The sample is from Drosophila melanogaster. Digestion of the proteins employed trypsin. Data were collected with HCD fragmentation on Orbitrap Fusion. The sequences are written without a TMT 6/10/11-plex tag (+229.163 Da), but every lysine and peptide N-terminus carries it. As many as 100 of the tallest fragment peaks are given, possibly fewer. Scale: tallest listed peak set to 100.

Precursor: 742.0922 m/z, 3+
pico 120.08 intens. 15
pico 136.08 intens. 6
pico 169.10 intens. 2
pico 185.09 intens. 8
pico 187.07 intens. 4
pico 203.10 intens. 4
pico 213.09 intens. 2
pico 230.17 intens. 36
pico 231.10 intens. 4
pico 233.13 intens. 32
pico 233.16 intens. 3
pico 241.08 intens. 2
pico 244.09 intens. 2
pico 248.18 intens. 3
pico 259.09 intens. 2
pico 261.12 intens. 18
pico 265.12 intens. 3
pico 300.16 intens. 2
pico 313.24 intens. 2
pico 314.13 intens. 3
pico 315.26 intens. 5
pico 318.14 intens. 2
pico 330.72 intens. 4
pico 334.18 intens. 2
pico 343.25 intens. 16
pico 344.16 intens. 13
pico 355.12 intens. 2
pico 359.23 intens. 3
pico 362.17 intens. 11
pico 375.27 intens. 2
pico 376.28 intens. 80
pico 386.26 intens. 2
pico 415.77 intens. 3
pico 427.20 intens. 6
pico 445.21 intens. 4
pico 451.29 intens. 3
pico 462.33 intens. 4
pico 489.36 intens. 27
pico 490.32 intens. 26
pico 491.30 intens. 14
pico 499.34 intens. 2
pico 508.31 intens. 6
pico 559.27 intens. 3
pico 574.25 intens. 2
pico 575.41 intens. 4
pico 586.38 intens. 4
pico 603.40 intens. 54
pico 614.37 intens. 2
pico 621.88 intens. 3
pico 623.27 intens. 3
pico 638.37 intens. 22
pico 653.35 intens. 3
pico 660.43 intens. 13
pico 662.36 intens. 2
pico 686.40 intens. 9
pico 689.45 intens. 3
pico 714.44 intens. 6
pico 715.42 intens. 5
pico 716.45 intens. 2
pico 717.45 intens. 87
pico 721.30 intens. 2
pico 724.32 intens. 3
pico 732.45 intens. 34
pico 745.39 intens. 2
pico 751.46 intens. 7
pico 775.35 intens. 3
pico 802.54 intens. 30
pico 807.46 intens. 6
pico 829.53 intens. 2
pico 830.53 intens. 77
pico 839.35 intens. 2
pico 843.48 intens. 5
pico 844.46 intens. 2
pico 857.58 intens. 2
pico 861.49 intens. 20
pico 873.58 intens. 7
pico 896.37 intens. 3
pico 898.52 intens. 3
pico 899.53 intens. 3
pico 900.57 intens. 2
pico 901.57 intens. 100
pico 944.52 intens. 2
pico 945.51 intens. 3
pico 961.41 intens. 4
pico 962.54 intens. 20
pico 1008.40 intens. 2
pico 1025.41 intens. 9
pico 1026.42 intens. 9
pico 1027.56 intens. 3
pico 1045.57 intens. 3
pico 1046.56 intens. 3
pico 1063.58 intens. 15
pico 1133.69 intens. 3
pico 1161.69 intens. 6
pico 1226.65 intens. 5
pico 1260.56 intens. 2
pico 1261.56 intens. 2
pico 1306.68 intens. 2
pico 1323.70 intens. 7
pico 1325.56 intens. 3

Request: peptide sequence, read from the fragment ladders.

Precursor m/z 742.0922, charge 3+, neutral mass 2223.255 Da.

Take water plus a proton (19.018) as the start and read the y series from the C-terminus:
y1 376.28: +357.26 = K(+229.16)
y2 489.36: +113.08 = L/I
y4 732.45: +243.09 = perhaps D + Q, or E + N, or G + W (order unknown)
y5 861.49: +129.04 = E
y6 962.54: +101.05 = T
y7 1063.58: +101.04 = T
y8 1226.65: +163.07 = Y
y9 1323.70: +97.05 = P
From the final y ion to the whole peptide (MH+): 900.56 = an unread stretch

Starting from a proton (1.007), the b series reads from the N-terminus:
b1 343.25: +342.24 = L/I with the terminal +229.16
b2 490.32: +147.07 = F
b3 603.40: +113.08 = L/I
b4 660.43: +57.03 = G
b5 717.45: +57.02 = G
b6 830.53: +113.08 = L/I
b7 901.57: +71.04 = A
b9 1161.69: +260.12 = perhaps L/I + M(+15.99), or P + Y (order unknown)

From these steps alone: LFLGGLAPYTTE[243.09]LK. L stands for leucine or isoleucine, which have the same mass.

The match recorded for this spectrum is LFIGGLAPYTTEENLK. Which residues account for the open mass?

243.09: EN, 243.086 by calculation
The peptide's calculated mass is 2223.256 Da.

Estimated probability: 99%
Annotated peaks: [(901.57, "b7"), (717.45, "b5"), (376.28, "y1"), (830.53, "b6"), (603.40, "b3"), (230.17, "whole tag"), (732.45, "y4"), (233.13, "int PY-CO"), (802.54, "a6"), (489.36, "y2"), (490.32, "b2"), (962.54, "y6"), (861.49, "y5"), (261.12, "int PY"), (343.25, "b1"), (1063.58, "y7"), (120.08, "imm. F"), (660.43, "b4"), (344.16, "int PYT-H2O"), (362.17, "int PYT"), (185.09, "int TT-H2O"), (873.58, "a7"), (1323.70, "y9"), (136.08, "imm. Y"), (714.44, "y4-H2O"), (1161.69, "b9"), (843.48, "y5-H2O"), (315.26, "a1"), (1226.65, "y8"), (715.42, "y4-NH3"), (586.38, "y3-NH3"), (231.10, "int TE"), (203.10, "int TT"), (575.41, "a3"), (462.33, "a2"), (1046.56, "y7-NH3"), (689.45, "a5"), (265.12, "int YT"), (653.35, "y9-H2O^2+"), (1133.69, "a9"), (945.51, "y6-NH3"), (1045.57, "y7-H2O"), (844.46, "y5-NH3"), (241.08, "int EE-H2O"), (259.09, "int EE"), (944.52, "y6-H2O"), (213.09, "int TE-H2O"), (662.36, "y9^2+"), (244.09, "int EN"), (1306.68, "y9-NH3"), (169.10, "int AP"), (721.30, "int PYTTEE")]